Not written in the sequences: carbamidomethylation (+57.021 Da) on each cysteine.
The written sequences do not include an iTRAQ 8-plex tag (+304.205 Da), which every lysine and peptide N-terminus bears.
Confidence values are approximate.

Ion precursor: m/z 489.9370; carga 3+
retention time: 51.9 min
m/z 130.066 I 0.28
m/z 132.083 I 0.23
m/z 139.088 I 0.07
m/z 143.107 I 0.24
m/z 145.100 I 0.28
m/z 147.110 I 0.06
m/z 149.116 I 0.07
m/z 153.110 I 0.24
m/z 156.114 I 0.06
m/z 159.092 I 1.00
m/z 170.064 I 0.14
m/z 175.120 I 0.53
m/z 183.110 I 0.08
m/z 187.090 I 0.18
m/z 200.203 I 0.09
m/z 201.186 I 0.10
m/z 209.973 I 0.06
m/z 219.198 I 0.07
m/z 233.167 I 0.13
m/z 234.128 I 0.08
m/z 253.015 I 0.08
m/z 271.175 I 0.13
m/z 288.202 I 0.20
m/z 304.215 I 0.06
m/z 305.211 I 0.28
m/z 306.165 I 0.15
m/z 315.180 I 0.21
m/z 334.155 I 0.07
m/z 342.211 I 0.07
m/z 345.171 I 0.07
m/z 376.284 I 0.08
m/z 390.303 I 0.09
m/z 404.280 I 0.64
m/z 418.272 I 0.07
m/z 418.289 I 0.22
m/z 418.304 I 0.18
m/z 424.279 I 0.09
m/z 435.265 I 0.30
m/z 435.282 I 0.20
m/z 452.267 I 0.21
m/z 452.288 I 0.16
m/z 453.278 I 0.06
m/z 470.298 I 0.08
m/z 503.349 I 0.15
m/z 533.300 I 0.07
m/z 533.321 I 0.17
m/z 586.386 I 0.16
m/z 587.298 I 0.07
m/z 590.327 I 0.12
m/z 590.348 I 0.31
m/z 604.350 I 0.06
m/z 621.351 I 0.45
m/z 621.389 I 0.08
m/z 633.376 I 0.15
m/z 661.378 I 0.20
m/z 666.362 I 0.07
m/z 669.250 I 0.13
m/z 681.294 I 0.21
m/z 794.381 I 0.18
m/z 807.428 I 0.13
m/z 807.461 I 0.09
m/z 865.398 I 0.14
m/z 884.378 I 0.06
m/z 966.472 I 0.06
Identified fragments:
159.092	imm. W
175.120	y1
271.175	y2-NH3
288.202	y2
305.211	whole tag
390.303	a1
418.289	b1
435.265	y3
533.321	b2
590.348	b3
621.351	y4
661.378	b4
807.428	y5
Proposed peptides:
  LDGAWWFLR (almost certain)
Mods: only the fixed ones; Error: -5.8 ppm; Bond coverage: 8 of 8; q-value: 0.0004; Protein's organism: Felis catus; Measured neutral mass: 1466.789 Da; Order taken from the database: none

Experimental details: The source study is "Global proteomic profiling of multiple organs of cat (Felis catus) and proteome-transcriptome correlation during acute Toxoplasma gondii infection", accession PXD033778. The sample comes from Felis catus. Experimental condition: time: 7 days post-infection. Digestion: trypsin. Instrument used: TripleTOF 5600.